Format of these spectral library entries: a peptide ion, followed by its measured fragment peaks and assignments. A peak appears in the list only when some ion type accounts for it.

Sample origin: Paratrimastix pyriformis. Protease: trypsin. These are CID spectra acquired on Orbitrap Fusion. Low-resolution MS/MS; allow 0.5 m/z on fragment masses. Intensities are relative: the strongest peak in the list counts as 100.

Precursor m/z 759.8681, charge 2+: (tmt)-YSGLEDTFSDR
360.2 (Intensität 3) y3-NH3
365.3 (Intensität 4) a1
393.2 (Intensität 12) b1
452.3 (Intensität 2) a2
480.2 (Intensität 6) b2
507.2 (Intensität 3) y4-NH3
524.3 (Intensität 3) y4
537.3 (Intensität 5) b3
607.3 (Intensität 3) y5-H2O
622.3 (Intensität 2) a4
625.2 (Intensität 91) y5
626.3 (Intensität 6) y5 isotope
650.3 (Intensität 9) b4
722.3 (Intensität 3) y6-H2O
740.2 (Intensität 13) y6
750.9 (Intensität 33) precursor-H2O++
779.3 (Intensität 17) b5
869.4 (Intensität 3) y7
894.5 (Intensität 100) b6
982.5 (Intensität 3) y8
995.5 (Intensität 9) b7
1039.5 (Intensität 11) y9
1108.5 (Intensität 2) y10-H2O
1124.5 (Intensität 2) b8-H2O
1126.5 (Intensität 21) y10
1142.6 (Intensität 8) b8
1229.5 (Intensität 4) b9
1326.6 (Intensität 2) b10-H2O
1344.7 (Intensität 36) b10
1345.6 (Intensität 2) b10 isotope
Estimated probability: 99%

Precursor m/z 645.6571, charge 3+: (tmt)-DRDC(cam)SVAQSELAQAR
308.9 (Intensität 31) b3++
345.3 (Intensität 10) b1
432.4 (Intensität 18) b5++
445.3 (Intensität 27) y4
446.4 (Intensität 8) y4 isotope
481.9 (Intensität 26) b6++
517.6 (Intensität 41) b7++
558.4 (Intensität 46) y5
559.5 (Intensität 17) y5 isotope
581.6 (Intensität 74) b8++
599.4 (Intensität 6) b3-NH3
615.8 (Intensität 44) b9-H2O++
625.1 (Intensität 29) b9++
640.0 (Intensität 62) precursor-H2O+++
687.3 (Intensität 20) y6
688.3 (Intensität 8) y6 isotope
689.6 (Intensität 100) b10++
746.2 (Intensität 50) b11++
774.4 (Intensität 54) y7
775.4 (Intensität 31) y7 isotope
781.7 (Intensität 43) b12++
796.3 (Intensität 21) y14++
845.9 (Intensität 53) b13++
881.0 (Intensität 20) b14++
885.4 (Intensität 9) y8-NH3
902.4 (Intensität 20) y8
945.3 (Intensität 7) b6-NH3
962.5 (Intensität 7) b6
973.5 (Intensität 24) y9
1033.5 (Intensität 8) b7
1319.7 (Intensität 8) y12
Estimated probability: 99%

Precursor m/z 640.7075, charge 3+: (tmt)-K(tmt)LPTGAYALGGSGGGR
294.3 (Intensität 13) b1++
346.2 (Intensität 3) y4
350.7 (Intensität 20) b2++
449.9 (Intensität 15) b4++
478.3 (Intensität 19) b5++
490.2 (Intensität 12) y6
513.8 (Intensität 56) b6++
530.1 (Intensität 3) y7-NH3
547.2 (Intensität 55) y7
548.2 (Intensität 8) y7 isotope
587.3 (Intensität 8) b1
595.4 (Intensität 93) b7++
610.7 (Intensität 3) y14++
630.9 (Intensität 100) b8++
634.7 (Intensität 29) precursor-H2O+++
660.3 (Intensität 33) y8
687.4 (Intensität 40) b9++
700.4 (Intensität 9) b2
716.0 (Intensität 20) b10++
731.5 (Intensität 35) y9
744.5 (Intensität 11) b11++
787.9 (Intensität 7) b12++
807.6 (Intensität 4) b13-H2O++
816.6 (Intensität 5) b13++
881.6 (Intensität 37) b4-NH3
894.3 (Intensität 17) y10
895.5 (Intensität 4) y10 isotope
965.5 (Intensität 4) y11
1022.4 (Intensität 10) y12
1023.5 (Intensität 3) y12 isotope
1026.6 (Intensität 4) b6
1123.5 (Intensität 4) y13
1220.7 (Intensität 20) y14
1221.8 (Intensität 6) y14 isotope
1260.9 (Intensität 3) b8
1333.7 (Intensität 3) y15
Estimated probability: 99%

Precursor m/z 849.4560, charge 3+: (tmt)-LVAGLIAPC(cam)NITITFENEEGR
361.3 (Intensität 3) y3
399.0 (Intensität 10) b6++
434.4 (Intensität 10) b7++
490.3 (Intensität 7) y4
513.4 (Intensität 4) b3
570.3 (Intensität 6) b4
604.3 (Intensität 15) y5
605.3 (Intensität 6) y5 isotope
676.3 (Intensität 57) b11++
683.4 (Intensität 19) b5
684.4 (Intensität 7) b5 isotope
727.1 (Intensität 24) b12++
733.2 (Intensität 23) y6
734.2 (Intensität 8) y6 isotope
774.5 (Intensität 69) b13-H2O++
796.5 (Intensität 42) b6
797.5 (Intensität 18) b6 isotope
825.2 (Intensität 9) b14-H2O++
831.5 (Intensität 13) y14-H2O++
834.3 (Intensität 26) b14++
840.6 (Intensität 100) y14++
867.6 (Intensität 98) b7
868.7 (Intensität 49) b7 isotope
876.0 (Intensität 17) y15++
880.4 (Intensität 26) y7
881.4 (Intensität 17) y7 isotope
898.9 (Intensität 28) b15-H2O++ or b15-NH3++
964.4 (Intensität 7) y8-NH3
965.4 (Intensität 4) y8-NH3 isotope
981.4 (Intensität 52) y8
982.4 (Intensität 34) y8 isotope
1094.4 (Intensität 20) y9
1095.5 (Intensität 8) y9 isotope
1195.7 (Intensität 34) y10
1196.6 (Intensität 18) y10 isotope
1351.9 (Intensität 4) b11
1679.9 (Intensität 6) y14
Estimated probability: 99%

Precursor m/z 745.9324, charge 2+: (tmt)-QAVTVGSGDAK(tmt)
330.3 (Intensität 8) a1
358.2 (Intensität 24) b1
376.2 (Intensität 9) y1
401.3 (Intensität 5) a2
429.3 (Intensität 30) b2
447.3 (Intensität 100) y2
448.3 (Intensität 5) y2 isotope
500.3 (Intensität 7) a3
528.3 (Intensität 44) b3
529.3 (Intensität 4) b3 isotope
544.3 (Intensität 2) y3-H2O
562.3 (Intensität 4) y3
611.3 (Intensität 6) b4-H2O
619.2 (Intensität 10) y4
629.3 (Intensität 29) b4
630.3 (Intensität 2) b4 isotope
700.4 (Intensität 4) a5
706.3 (Intensität 11) y5
710.4 (Intensität 20) b5-H2O
728.3 (Intensität 39) b5
737.0 (Intensität 37) precursor-H2O++
763.4 (Intensität 56) y6
785.4 (Intensität 11) b6
862.5 (Intensität 20) y7
872.5 (Intensität 8) b7
929.4 (Intensität 2) b8
945.5 (Intensität 3) y8-H2O
963.5 (Intensität 57) y8
1044.6 (Intensität 97) b9
1062.7 (Intensität 23) y9
1133.6 (Intensität 30) y10
1134.5 (Intensität 4) y10 isotope
Estimated probability: 99%